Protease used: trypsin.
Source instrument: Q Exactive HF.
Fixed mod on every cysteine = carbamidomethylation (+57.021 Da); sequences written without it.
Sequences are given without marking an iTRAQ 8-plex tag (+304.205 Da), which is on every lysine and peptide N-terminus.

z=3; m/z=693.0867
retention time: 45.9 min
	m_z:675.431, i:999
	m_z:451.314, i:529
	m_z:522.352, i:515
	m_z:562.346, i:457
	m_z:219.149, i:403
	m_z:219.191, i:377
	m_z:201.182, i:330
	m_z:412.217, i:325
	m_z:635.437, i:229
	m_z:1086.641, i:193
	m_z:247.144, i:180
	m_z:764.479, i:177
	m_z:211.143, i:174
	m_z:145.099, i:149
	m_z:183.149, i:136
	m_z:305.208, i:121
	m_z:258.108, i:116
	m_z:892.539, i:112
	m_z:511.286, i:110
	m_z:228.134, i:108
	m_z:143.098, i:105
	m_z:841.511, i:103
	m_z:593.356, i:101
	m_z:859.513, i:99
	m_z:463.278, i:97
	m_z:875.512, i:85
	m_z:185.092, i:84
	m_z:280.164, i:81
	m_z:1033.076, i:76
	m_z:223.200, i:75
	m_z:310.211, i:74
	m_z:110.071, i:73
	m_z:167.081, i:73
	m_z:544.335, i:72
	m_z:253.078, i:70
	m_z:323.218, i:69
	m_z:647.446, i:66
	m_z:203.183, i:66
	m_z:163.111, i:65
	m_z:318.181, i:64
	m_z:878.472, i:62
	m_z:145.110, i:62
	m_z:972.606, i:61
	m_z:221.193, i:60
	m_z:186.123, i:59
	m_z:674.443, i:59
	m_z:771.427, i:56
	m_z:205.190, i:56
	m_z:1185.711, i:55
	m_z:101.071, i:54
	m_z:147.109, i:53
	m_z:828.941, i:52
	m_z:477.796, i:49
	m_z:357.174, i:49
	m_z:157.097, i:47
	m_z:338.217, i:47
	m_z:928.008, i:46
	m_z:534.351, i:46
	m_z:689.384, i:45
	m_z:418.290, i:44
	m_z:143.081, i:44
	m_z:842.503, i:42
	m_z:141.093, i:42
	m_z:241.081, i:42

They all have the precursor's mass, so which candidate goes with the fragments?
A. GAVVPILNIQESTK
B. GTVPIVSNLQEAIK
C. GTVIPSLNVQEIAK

GTVIPSLNVQEIAK, candidate C. Matched b and y fragment ions: 1 for A, 7 for B and 12 for C.

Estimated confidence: near certain, 99%
Fragment annotation:
mz,ion
101.071,imm. Q
157.097,internal PS-CO
167.081,internal PS-H2O
183.149,internal IP-CO
185.092,internal PS
211.143,internal IP
228.134,internal LN
258.108,internal QE
310.211,internal VIP
357.174,internal VQE
412.217,internal PSLN
451.314,y1
463.278,b2
511.286,internal PSLNV
522.352,y2
534.351,a3
544.335,b3-H2O
562.346,b3
635.437,y3
675.431,b4
764.479,y4
841.511,b6-H2O
859.513,b6
875.512,y5-NH3
892.539,y5
972.606,b7
1086.641,b8
1185.711,b9